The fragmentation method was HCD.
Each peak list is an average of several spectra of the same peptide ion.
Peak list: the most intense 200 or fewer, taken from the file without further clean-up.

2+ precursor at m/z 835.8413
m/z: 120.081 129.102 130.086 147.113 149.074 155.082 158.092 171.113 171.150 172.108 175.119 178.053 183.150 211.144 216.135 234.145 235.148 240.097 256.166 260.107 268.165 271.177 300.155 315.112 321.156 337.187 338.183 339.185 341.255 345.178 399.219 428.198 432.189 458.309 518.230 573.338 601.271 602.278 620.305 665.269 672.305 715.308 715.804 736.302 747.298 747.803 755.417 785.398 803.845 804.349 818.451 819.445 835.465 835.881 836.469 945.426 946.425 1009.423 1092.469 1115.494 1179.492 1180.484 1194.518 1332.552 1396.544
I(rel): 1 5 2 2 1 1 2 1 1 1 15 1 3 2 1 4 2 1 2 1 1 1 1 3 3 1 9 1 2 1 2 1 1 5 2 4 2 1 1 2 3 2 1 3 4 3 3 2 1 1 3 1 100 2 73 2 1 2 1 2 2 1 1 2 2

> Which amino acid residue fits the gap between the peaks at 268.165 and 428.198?
The peaks are 160.033 apart, matching cysteine (C) with carbamidomethylation with residue mass 160.031.

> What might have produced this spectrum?
LPGC[Carbamidomethyl]SM[Oxidation]C[Carbamidomethyl]LAM[Oxidation]NNDR
Reliability: confident
Lower-ranked matches: none close

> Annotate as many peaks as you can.
175.12 y1
518.23 y4
665.27 y5
736.30 y6
1009.42 y8
211.14 b2
268.17 b3
428.20 b4
158.09 y1-NH3
601.27 y5-CH4SO
672.31 y6-CH4SO
785.40 y7-CH4SO
945.43 y8-CH4SO
1092.47 y9-CH4SO
1179.49 y10-CH4SO
1396.54 y12-CH4SO
183.15 a2
803.85 parent-CH4SO²⁺
315.11 PGC[Carbamidomethyl] internal
602.28 y5-CH4SO 13C
804.35 parent-CH4SO²⁺ 13C
946.43 y8-CH4SO 13C
1180.48 y10-CH4SO 13C

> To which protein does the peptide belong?
3-isopropylmalate dehydratase large subunit (leuC, P0A6A6), residues 404 to 417.

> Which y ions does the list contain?
y1, y4, y5, y6 and y8.